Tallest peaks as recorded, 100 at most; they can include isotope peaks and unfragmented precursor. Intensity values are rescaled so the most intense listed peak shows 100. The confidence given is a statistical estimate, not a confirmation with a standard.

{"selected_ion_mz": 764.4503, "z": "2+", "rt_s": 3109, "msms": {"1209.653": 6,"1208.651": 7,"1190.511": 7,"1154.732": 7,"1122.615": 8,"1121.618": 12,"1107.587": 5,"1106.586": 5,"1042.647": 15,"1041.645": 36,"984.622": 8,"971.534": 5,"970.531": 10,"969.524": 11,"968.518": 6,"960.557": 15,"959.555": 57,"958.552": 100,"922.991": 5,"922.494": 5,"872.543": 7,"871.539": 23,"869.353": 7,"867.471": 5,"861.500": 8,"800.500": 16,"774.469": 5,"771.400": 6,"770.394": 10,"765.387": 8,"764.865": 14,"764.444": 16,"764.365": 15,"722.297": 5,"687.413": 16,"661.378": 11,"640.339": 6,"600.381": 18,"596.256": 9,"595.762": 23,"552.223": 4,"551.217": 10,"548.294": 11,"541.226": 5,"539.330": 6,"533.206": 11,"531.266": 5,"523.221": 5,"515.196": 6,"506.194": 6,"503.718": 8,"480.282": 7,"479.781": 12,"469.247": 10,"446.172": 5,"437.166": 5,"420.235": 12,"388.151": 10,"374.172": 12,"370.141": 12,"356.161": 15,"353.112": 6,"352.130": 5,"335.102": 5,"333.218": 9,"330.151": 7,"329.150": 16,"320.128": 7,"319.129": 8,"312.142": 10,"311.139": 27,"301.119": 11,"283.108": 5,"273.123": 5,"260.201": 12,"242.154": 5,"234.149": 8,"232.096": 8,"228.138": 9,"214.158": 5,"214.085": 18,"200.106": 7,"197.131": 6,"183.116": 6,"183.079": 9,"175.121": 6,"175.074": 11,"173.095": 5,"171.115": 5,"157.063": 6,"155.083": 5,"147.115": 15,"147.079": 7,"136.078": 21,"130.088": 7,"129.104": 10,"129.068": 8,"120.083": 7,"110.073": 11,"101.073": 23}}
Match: ASNTLGLALSPAVVSK
Probability: 0.99
Not ruled out: none
Modifications: none | Error: +12.6 ppm | Share of listed intensity explained: 23% | Neutral mass: 1526.886 Da | Stretches of unproven order: A1-N3, P11-V13
Ion assignments:
1041.645  y11+
871.539  y9+
600.381  y6+
687.413  y7+
800.500  y8+
147.115  y1+
356.161  b4-H2O+
1042.647  y11+ 13C
374.172  b4+
129.104  y1-H2O+
469.247  b5-H2O+
333.218  y3+
234.149  y2+
984.622  y10+
872.543  y9+ 13C
130.088  y1-NH3+
1154.732  y12+
640.339  b7-NH3+
273.123  b3+
242.154  internal GLA
Probably co-isolated: SSGSSYPSLLQC[Carbamidomethyl]LK, charge 2, m/z 763.89; its peaks: b2+ 175.074, b3+ 232.096, y2+ 260.201, b4+ 319.129, y3+ 420.235, y4+ 548.294, y5+ 661.378, y6+ 774.469, y7+ 861.500, y8+ 958.552, y9+ 1121.618, y10+ 1208.651

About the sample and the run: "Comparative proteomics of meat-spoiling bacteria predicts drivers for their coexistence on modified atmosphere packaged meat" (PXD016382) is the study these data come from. Conditions of this sample: material: bacterial cells; medium: meat simulation medium; time: exponential growth phase. The sample was digested using trypsin. The peptide ions were fragmented by HCD; the mass spectrometer was Q Exactive HF-X.